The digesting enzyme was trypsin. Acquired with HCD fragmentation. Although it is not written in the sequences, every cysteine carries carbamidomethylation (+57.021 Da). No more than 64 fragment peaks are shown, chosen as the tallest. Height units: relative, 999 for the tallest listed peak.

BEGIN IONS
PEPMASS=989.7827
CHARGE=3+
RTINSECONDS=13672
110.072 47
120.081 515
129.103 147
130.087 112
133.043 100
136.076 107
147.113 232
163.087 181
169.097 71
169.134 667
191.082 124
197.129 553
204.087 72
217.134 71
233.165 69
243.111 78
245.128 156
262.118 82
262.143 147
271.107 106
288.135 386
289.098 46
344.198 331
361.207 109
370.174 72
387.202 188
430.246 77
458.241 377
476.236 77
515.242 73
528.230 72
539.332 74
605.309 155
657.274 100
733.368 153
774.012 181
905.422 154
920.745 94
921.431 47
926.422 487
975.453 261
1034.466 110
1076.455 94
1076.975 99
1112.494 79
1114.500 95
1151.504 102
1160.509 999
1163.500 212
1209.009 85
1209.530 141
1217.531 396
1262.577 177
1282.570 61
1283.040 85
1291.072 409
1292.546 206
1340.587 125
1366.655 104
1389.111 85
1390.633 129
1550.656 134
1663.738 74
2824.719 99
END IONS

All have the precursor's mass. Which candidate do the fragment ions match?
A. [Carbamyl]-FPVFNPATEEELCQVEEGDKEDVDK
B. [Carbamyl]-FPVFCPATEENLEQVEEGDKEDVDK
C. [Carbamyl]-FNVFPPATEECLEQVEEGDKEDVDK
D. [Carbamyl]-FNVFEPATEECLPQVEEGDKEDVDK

Option A.

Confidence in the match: 99%
Fragment assignments: y1 at 147.113, y2 at 262.143, y3 at 361.207, y4 at 476.236, y6 at 733.368, y8 at 905.422, y9 at 1034.466, y10 at 1163.500, y11 at 1262.577, y12 at 1390.633, y13 at 1550.656, y14 at 1663.738, y18^2 at 1076.455, y20^2 at 1160.509, y21^2 at 1217.531, y22^2 at 1291.072, y23^2 at 1340.587, y24^2 at 1389.111, y24^3 at 926.422, b1 at 191.082, b2 at 288.135, b3 at 387.202, y1-18 at 129.103, y1-17 at 130.087, y20-18^2 at 1151.504, y21-17^2 at 1209.009, y22-17^2 at 1282.570, a1 at 163.087, int. PA at 169.097, int. PV-28 at 169.134, int. PV at 197.129, int. FN at 262.118, int. CQ at 289.098, int. PVF at 344.198, int. PVFN at 458.241, int. PATEE at 528.230, int. PATEEE at 657.274, immonium F at 120.081, immonium C(cam) at 133.043